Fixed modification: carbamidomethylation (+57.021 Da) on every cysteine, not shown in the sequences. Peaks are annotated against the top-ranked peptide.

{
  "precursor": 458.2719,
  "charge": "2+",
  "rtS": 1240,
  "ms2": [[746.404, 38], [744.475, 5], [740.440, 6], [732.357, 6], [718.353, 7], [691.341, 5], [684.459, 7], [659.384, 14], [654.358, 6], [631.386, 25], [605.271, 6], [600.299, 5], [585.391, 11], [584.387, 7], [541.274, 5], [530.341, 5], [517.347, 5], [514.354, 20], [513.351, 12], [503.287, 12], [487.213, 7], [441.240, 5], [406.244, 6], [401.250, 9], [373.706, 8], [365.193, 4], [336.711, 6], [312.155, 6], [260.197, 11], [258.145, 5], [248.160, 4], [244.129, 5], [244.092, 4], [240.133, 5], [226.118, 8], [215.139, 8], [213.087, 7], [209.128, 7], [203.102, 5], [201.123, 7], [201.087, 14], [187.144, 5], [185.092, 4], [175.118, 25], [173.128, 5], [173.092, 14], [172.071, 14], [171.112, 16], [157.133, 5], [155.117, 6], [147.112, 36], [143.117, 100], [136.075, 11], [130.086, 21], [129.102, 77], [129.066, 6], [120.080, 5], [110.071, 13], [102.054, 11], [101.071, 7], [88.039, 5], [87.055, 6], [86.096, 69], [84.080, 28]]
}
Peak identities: 147.112 (y(1)), 517.347 (y(4)), 631.386 (y(5)), 744.475 (y(6)), 401.250 (y(7) 2+), 172.071 (b(2)), 129.102 (y(1)-H2O), 130.086 (y(1)-NH3), 87.055 (a(1)), 84.080 (Imm-K-NH3), 86.096 (Imm-L/I)
Assignment: NGLNTLRK (0.98)
PTMs: none | Explained intensity: 35% | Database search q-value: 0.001 | Observed mass: 914.529 Da

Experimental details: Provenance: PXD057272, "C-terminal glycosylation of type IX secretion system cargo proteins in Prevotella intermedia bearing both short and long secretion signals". The biological material was derived from Prevotella intermedia ATCC 25611 = DSM 20706. The sample: strain: ATCC 25611; medium: brain-heart infusion and tryptic soy broth with hemin, vitamin K and cysteine; time: 24 h growth. Digestion enzyme: trypsin. The mass spectrometer was Orbitrap Fusion Lumos.